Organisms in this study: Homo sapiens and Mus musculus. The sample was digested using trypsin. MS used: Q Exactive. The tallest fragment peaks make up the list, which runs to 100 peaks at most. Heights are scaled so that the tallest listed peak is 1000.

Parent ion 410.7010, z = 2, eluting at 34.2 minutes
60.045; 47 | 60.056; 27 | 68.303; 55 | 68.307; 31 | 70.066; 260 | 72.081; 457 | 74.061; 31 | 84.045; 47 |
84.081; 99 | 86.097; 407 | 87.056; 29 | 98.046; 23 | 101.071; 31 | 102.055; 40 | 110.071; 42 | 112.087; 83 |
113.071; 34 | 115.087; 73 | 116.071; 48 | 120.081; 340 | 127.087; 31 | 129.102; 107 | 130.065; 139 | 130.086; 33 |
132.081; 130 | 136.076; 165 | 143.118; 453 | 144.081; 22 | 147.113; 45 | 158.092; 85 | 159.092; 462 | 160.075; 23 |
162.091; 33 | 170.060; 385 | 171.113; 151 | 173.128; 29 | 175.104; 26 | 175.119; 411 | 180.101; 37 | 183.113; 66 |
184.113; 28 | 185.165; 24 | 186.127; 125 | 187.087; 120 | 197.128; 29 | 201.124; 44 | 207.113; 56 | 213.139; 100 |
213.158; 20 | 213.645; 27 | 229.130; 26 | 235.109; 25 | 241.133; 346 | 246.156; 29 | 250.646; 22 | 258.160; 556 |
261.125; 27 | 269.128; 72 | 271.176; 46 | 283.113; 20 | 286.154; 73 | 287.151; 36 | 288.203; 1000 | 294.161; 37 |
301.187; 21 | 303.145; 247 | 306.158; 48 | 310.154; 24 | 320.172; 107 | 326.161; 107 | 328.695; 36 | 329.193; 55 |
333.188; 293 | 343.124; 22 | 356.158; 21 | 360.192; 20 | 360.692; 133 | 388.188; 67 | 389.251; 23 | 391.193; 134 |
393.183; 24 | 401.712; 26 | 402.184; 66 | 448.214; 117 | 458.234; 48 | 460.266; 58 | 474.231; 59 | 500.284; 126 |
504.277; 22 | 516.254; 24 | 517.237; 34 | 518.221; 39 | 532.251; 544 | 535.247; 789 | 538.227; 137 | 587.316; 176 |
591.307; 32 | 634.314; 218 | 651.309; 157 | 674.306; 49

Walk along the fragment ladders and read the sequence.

The neutral mass is 819.387 Da for the 2+ precursor at m/z 410.7010.

y series, C-terminal end first, starting from the mass of water plus a proton (19.018):
y1 175.119: +156.101 = R
y2 246.156: +71.037 = A
y3 333.188: +87.032 = S
y4 448.214: +115.026 = D
y5 535.247: +87.033 = S
y6 634.314: +99.067 = V
Intact peptide (MH+) less the final y ion: 186.08 = W

We match the spectrum to WVSDSAR, calculated mass 819.388 Da.

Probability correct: 0.99
Peak labels:
  535.247 y5+
  258.160 a2+
  159.092 Imm-W
  72.081 Imm-V
  175.119 y1+
  333.188 y3+
  634.314 y6+
  448.214 y4+
  158.092 y1-NH3+
  112.087 Imm-R-NH3
  286.154 b2+
  402.184 p-NH3++
  60.045 Imm-S
  518.221 y5-NH3+
  517.237 y5-H2O+
  246.156 y2+
  229.130 y2-NH3+